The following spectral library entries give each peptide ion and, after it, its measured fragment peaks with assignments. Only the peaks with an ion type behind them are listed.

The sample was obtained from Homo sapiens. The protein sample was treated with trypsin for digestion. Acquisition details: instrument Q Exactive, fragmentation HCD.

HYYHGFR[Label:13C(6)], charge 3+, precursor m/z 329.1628
110.0720 100 imm H
120.0814 6 imm F
136.0762 18 imm Y
164.1131 4 y1-NH3
177.1030 7 int GF-CO
181.1396 12 y1
195.0889 1 int HG
205.0981 2 int GF
261.6486 12 y4(2+)
273.1360 8 a2
301.1309 17 b2
311.1812 1 y2-NH3
343.1798 3 y5(2+)
368.2038 2 y3-NH3
385.2302 32 y3
424.7144 2 y6(2+)
425.2158 2 y6(2+) 13C
446.1843 16 b3-H2O
464.1949 8 b3
522.2900 7 y4
685.3530 2 y5
ID confidence: 99%

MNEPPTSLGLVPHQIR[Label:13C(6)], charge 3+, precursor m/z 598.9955
101.0716 13 imm Q
104.0535 49 imm M
110.0721 58 imm H
181.1392 12 y1
229.0646 10 b2-NH3
246.0911 44 b2
328.7010 27 y5(2+)
358.1104 13 b3-NH3
375.1338 8 b3
474.2819 14 y13(3+)
656.3962 100 y5
662.3979 11 y12(2+)
710.9256 65 y13(2+)
711.4265 79 y13(2+) 13C
755.4618 16 y6
766.4467 21 y14-H2O(2+)
925.5594 26 y8
1125.6821 11 y10
1323.7740 12 y12
ID confidence: 99%

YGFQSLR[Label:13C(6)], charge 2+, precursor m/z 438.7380
101.0716 2 imm Q
120.0813 28 imm F
136.0760 100 imm Y
164.1129 2 y1-NH3
173.1289 1 int SL-CO
181.1395 9 y1
193.0969 6 a2
201.1227 2 int SL
221.0927 5 b2
294.2236 1 y2
381.2556 9 y3
491.3016 2 y4-H2O
492.2877 2 y4-NH3
509.3139 10 y4
656.3829 10 y5
696.3744 2 y6-NH3
713.4041 31 y6
ID confidence: 99%